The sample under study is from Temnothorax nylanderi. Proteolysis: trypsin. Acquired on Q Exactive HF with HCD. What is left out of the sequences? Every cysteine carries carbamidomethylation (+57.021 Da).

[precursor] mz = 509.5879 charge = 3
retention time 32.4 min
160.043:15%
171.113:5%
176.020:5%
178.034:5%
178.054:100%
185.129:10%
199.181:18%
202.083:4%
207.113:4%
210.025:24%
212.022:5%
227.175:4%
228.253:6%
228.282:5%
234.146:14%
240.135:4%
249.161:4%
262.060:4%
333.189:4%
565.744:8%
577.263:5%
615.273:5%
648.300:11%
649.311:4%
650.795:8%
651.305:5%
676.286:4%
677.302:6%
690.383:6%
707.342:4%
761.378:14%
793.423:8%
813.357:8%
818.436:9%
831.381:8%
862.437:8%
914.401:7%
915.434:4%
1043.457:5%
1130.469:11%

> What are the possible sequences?
1. ILAVSETHERNEE, firm, 99%

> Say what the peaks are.
199.181 [a2], 1130.469 [y9], 650.795 [y11++], 565.744 [y9++], 813.357 [y6], 914.401 [y7], 615.273 [y10++], 1043.457 [y8], 676.286 [y5], 707.342 [y12++], 227.175 [b2]

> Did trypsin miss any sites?
1, located after R10.

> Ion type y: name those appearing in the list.
y5, y6, y7, y8, y9, y10, y11 and y12.

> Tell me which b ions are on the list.
b2.

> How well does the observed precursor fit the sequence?
Since the calculated m/z is 509.5864, the error works out to +3.0 ppm.